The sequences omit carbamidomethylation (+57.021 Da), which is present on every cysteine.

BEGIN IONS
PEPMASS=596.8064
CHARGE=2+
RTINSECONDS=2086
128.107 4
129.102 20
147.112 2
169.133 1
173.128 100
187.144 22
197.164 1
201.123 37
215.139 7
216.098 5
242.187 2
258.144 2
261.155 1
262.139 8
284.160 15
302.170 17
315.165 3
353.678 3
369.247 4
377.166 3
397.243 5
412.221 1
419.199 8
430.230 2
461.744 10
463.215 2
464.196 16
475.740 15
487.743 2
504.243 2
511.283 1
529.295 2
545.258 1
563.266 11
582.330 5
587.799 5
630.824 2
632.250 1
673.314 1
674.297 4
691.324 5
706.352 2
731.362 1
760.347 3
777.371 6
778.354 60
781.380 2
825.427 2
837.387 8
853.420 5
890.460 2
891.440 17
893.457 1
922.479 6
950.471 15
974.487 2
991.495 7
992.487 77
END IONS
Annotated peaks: [(129.10, "y1-18"), (147.11, "y1"), (173.13, "a2"), (187.14, "TI-28 internal"), (201.12, "b2"), (215.14, "TI internal"), (216.10, "SQ internal"), (262.14, "y2"), (284.16, "b3-18"), (302.17, "b3"), (315.17, "SQV internal"), (377.17, "y3"), (397.24, "b4-18"), (430.23, "TISQ internal"), (464.20, "y4"), (487.74, "y9-18(2+)"), (545.26, "y5-18"), (563.27, "y5"), (587.80, "p-18(2+)"), (673.31, "y6-18"), (674.30, "y6-17"), (691.32, "y6"), (760.35, "y7-18"), (778.35, "y7"), (891.44, "y8"), (992.49, "y9")]
Possible peptides:
1) TVTISQVSDN[Deamidated]K (99%)
Modified residues: deamidation on N10 | Chemical formula: C49H85N13O21 | Mass error: -0.0 ppm | Intensity explained: 78% | Precursor neutral mass: 1191.598 Da

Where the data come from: The sample was taken from Homo sapiens. Peptides were produced with trypsin as the protease. The method of fragmentation was HCD.